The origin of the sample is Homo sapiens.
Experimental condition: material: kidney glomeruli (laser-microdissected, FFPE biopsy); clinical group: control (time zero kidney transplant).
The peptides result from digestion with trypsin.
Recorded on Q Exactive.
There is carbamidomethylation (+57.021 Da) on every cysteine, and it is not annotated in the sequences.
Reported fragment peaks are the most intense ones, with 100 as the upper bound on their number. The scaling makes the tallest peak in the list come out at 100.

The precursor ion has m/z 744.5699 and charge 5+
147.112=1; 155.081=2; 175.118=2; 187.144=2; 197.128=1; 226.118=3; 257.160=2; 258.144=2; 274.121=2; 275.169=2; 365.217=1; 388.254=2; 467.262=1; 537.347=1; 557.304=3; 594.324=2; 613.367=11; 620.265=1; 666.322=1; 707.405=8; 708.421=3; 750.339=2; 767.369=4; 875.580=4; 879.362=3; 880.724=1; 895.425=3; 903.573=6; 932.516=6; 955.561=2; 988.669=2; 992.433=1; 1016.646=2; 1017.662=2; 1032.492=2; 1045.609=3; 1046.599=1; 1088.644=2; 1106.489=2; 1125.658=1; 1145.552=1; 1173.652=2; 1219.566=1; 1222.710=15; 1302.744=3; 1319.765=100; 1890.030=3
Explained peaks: 175.118 is y1; 537.347 is b5; 666.322 is y6; 750.339 is y7-NH3; 767.369 is y7; 875.580 is a9; 895.425 is y8; 903.573 is b9; 1032.492 is y9
Candidate: RPGIIVAPVLPGAYQQSHSQGYGYM[+15.9949]HQTSVSSMR, 60%
Measured neutral mass: 3717.813 Da